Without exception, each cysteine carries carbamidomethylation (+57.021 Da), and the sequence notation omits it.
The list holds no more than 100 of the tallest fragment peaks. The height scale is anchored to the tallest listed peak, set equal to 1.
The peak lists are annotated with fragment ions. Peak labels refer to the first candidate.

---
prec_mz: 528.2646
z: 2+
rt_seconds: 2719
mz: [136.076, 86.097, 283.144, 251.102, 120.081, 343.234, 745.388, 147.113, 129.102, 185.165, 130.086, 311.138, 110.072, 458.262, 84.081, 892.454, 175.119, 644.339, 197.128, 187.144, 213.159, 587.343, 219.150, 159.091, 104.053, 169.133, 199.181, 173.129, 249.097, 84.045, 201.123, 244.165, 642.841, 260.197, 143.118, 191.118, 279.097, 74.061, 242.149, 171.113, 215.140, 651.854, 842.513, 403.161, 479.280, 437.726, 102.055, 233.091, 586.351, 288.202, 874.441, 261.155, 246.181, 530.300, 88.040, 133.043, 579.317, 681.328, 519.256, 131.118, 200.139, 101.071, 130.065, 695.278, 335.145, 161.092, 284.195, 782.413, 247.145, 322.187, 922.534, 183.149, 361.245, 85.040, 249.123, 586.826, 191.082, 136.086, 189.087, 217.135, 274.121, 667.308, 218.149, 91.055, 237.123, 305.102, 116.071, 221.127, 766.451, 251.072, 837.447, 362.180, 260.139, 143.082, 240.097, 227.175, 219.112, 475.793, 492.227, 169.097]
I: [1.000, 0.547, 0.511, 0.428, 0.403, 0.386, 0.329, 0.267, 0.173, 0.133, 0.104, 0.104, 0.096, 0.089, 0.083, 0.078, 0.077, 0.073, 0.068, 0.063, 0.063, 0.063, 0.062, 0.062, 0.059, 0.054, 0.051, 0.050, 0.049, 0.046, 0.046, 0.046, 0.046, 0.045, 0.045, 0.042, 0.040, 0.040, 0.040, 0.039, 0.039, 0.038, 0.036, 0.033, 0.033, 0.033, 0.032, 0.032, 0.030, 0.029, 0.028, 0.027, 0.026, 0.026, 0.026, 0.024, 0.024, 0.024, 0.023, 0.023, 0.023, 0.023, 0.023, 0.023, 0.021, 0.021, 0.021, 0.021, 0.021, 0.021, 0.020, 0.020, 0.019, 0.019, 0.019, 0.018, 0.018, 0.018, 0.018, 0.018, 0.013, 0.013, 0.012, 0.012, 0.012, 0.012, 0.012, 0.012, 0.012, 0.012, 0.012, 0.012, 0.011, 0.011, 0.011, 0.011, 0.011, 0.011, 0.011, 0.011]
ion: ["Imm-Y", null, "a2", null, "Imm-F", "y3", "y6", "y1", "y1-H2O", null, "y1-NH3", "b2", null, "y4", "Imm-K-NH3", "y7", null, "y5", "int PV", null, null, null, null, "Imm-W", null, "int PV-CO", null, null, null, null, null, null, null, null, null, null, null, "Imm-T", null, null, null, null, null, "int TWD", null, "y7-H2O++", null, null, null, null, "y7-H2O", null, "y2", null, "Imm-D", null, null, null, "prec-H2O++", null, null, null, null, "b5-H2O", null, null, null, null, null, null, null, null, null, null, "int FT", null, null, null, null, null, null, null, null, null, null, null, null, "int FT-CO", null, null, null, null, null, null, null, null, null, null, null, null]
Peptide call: YFTWDPVK
Estimated confidence: high, 99%
Modified residues: none; Calculated mass: 1054.5124 Da; Precursor error: +2.1 ppm; Explained intensity: 56%; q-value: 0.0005; Protein's organism: Psylliodes chrysocephalus; Precursor neutral mass: 1054.515 Da; Stretches of unproven order: none

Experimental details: Organism(s): Psylliodes chrysocephalus. The sample: material: whole body, adult females (pool of 4). For digestion, trypsin was used. Note that the data were acquired on Q Exactive with HCD fragmentation.